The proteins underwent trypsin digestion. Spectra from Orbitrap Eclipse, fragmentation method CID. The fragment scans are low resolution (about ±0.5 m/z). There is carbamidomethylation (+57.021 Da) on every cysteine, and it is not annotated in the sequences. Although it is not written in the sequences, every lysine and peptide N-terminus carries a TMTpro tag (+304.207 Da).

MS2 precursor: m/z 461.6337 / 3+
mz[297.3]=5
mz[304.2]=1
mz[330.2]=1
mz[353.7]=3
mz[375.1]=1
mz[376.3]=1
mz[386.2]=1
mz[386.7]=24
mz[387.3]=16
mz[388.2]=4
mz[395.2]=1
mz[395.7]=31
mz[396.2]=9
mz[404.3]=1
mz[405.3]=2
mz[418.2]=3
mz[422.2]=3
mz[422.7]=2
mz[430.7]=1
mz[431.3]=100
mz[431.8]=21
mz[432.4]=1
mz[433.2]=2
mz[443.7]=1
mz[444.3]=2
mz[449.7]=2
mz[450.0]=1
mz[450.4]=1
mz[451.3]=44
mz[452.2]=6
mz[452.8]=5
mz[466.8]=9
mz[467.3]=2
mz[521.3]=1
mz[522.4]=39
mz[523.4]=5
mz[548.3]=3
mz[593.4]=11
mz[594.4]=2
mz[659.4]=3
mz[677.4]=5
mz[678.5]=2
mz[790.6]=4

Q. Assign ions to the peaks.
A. 431.3 is b6++, 451.3 is y1, 522.4 is y2, 395.7 is b5++, 386.7 is b5-H2O++, 593.4 is y3, 466.8 is b7++, 452.2 is y1 13C, 677.4 is b4, 523.4 is y2 13C, 297.3 is y3++, 790.6 is b5, 659.4 is b4-H2O, 418.2 is b1, 353.7 is y4++, 548.3 is a3, 594.4 is y3 13C, 678.5 is b4 13C

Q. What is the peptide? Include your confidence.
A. ISATLAAK - 0.99